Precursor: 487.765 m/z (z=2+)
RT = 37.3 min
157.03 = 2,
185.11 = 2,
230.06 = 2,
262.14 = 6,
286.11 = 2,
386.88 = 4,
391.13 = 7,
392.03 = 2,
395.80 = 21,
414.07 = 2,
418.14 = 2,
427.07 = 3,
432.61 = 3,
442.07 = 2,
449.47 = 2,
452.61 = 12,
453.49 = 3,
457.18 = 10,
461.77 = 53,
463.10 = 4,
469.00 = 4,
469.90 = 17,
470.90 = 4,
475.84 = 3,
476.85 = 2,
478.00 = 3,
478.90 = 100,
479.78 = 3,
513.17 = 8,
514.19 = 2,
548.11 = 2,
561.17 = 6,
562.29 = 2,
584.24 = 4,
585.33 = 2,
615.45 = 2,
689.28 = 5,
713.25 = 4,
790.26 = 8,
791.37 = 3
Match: ALTQVAESR
Estimated probability: 99%
Competing matches: none found
Modifications: none
Calculated monoisotopic mass: 973.5193 Da
Explained intensity: 60%
Bonds covered: 7 of 8
Protein: HTH CENPB-type domain-containing protein (PMACD_LOCUS8667, A0A821TE93)
Location: 383-391
Measured neutral mass: 973.515 Da
Identified fragments: b2 185.11, y2 262.14, b3 286.11, y3 391.13, y3 iso1 392.03, y7 2+ 395.80, y8 2+ 452.61, precursor-H2O 2+ 478.90, b5 513.17, b5 iso1 514.19, y5 561.17, y5 iso1 562.29, b6 584.24, b6 iso1 585.33, y6 689.28, b7 713.25, y7 790.26, y7 iso1 791.37

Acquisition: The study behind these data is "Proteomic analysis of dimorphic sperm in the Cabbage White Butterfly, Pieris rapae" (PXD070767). The sample material stems from Pieris rapae rapae. Sample conditions: health: wild-caught adult male. Proteins were digested with trypsin. Instrument: Orbitrap Fusion Lumos, CID. Low-resolution MS/MS; allow 0.5 m/z on fragment masses.